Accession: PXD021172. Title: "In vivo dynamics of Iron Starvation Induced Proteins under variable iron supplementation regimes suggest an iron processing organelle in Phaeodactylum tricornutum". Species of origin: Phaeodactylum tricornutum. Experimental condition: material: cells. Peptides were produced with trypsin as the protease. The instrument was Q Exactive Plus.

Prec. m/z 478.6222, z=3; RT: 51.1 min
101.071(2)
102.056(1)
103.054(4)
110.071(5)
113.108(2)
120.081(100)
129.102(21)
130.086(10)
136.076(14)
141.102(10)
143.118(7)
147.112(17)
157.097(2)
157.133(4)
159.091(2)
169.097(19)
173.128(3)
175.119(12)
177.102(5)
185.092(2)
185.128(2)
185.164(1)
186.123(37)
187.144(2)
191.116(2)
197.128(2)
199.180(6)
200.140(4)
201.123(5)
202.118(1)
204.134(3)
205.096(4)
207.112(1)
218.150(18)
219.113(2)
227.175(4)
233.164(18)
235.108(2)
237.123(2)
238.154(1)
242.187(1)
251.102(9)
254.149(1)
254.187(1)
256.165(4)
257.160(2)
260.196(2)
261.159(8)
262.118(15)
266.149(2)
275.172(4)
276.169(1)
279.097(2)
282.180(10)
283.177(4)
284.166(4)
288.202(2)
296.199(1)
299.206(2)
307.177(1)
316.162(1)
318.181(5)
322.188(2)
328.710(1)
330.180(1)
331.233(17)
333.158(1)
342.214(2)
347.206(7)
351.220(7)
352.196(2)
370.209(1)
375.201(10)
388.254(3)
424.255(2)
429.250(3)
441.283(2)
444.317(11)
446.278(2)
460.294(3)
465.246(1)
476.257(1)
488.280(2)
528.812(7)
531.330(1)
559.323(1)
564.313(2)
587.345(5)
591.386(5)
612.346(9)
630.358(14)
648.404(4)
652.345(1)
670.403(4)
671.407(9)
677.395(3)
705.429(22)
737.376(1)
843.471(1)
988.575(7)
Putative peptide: [Carbamidomethyl]-FLKPSVGGFLLAK
Probability correct: 70%
Not ruled out: something else (prob. 30%)
What each peak is:
- 120.081: Imm-F
- 705.429: y7
- 129.102: y1-H2O
- 218.150: y2
- 233.164: int(FL-CO)
- 147.112: y1
- 331.233: y3
- 262.118: int(GGF)
- 630.358: b5
- 444.317: y4
- 375.201: int(GGFL)
- 130.086: y1-NH3
- 612.346: b5-H2O
- 261.159: int(FL)
- 988.575: y10
- 199.180: int(LL-CO)
- 177.102: a1
- 591.386: y5
- 318.181: b2
- 201.123: y2-NH3
- 200.140: y2-H2O
- 648.404: y6
- 205.096: b1
- 227.175: int(LL)
- 157.133: int(LA-CO)
- 429.250: b3-NH3
- 185.128: int(LA)
- 157.097: int(VG)
- 446.278: b3
- 185.092: int(PS)
- 296.199: y5++
- 843.471: b8
- 242.187: int(LK)